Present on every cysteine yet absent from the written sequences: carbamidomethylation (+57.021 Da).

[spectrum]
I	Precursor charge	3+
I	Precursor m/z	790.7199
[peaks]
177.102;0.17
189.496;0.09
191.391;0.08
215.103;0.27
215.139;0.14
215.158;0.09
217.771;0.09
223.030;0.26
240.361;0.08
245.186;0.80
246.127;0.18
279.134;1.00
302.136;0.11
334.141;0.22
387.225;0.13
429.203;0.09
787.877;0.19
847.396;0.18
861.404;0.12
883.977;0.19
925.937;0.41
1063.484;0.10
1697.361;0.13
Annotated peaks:
215.103	b2
245.186	y2
302.136	b3
334.141	GEF internal
787.877	b14^2+
861.404	b15^2+
1063.484	b19^2+
Match: VDSIDVKHETYTGEFAGFEII
Match probability: 90%
Chemical formula: C108H160N24O36; Calculated mass: 2369.1427 Da; Intensity explained: 35%; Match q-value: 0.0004; Measured neutral mass: 2369.138 Da; Residues the ladder does not order: V1-D2, I4-E14, A16-E19

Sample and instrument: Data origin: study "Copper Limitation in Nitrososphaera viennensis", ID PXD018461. Source organism: Nitrososphaera viennensis EN76. Sample details: strain: EN76; material: cells; treatment: copper limitation (TETA chelator); time: 13 days; extract: TRIzol protein extract. Digestion was done with trypsin. Spectra were acquired on Q Exactive Plus. Peaks come from MaxQuant's processed lists, in which most multiply charged fragments are given as 1+.